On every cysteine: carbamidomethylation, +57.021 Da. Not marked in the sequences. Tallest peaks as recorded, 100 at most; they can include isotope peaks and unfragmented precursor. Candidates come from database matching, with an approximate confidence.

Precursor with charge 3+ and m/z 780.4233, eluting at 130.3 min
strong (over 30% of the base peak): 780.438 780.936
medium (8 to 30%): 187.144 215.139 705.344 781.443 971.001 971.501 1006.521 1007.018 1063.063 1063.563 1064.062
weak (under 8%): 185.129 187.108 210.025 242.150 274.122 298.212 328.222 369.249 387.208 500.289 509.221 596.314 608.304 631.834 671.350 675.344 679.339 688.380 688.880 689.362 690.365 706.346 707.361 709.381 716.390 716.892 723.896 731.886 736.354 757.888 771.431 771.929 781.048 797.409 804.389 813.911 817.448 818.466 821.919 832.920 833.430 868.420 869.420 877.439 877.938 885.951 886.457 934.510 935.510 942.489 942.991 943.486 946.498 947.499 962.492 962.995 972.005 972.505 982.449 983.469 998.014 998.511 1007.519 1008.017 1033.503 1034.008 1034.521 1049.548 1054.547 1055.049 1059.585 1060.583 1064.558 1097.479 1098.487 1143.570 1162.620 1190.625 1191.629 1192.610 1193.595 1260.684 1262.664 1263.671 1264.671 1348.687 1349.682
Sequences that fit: {"TLLAGLQQNHTLDFQEQVRK": "99%"}
Modifications: none
Calculated mass: 2338.2393 Da
Precursor mass error: +3.7 ppm
Bonds covered: 11 of 19
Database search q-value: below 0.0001
Protein: Uncharacterized protein SAV0968 (SAV0968, Q99VC2)
Protein positions: 43-62
Organism: Staphylococcus aureus
Measured neutral mass: 2338.248 Da
Identified fragments:
185.129: int(LA)
187.144: a2
215.139: b2
242.150: int(LQ)
298.212: int(LLA)
328.222: b3
671.350: y17 3+
757.888: y12 2+
821.919: y13 2+
877.439: y14-NH3 2+
877.938: y14-NH3 2+ M+1
885.951: y14 2+
886.457: y14 2+ M+1
934.510: y7
935.510: y7 M+1
942.489: y15 2+
942.991: y15 2+ M+1
943.486: y15 2+ M+2
962.492: y16-NH3 2+
962.995: y16-NH3 2+ M+1
971.001: y16 2+
971.501: y16 2+ M+1
972.005: y16 2+ M+2
972.505: y16 2+ M+3
998.014: y17-NH3 2+
998.511: y17-NH3 2+ M+1
1006.521: y17 2+
1007.018: y17 2+ M+1
1007.519: y17 2+ M+2
1008.017: y17 2+ M+3
1049.548: y8
1054.547: y18-NH3 2+
1055.049: y18-NH3 2+ M+1
1063.063: y18 2+
1063.563: y18 2+ M+1
1064.062: y18 2+ M+2
1064.558: y18 2+ M+3
1162.620: y9
1263.671: y10
1264.671: y10 M+1

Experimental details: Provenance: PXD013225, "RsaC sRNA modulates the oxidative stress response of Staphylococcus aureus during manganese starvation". Species sampled: Staphylococcus aureus. The study examines how the atypical small RNA RsaC of Staphylococcus aureus controls the oxidative stress response, manganese import and nutritional immunity. Label-free proteomics compared cytoplasmic proteins of tested strains grown for 6 h in BHI or in manganese-depleted (chelex-treated) BHI with or without added MnCl2. Recorded for this sample: material: cytoplasmic proteins; method: label-free nanoLC-MS/MS. Proteolysis was carried out with trypsin.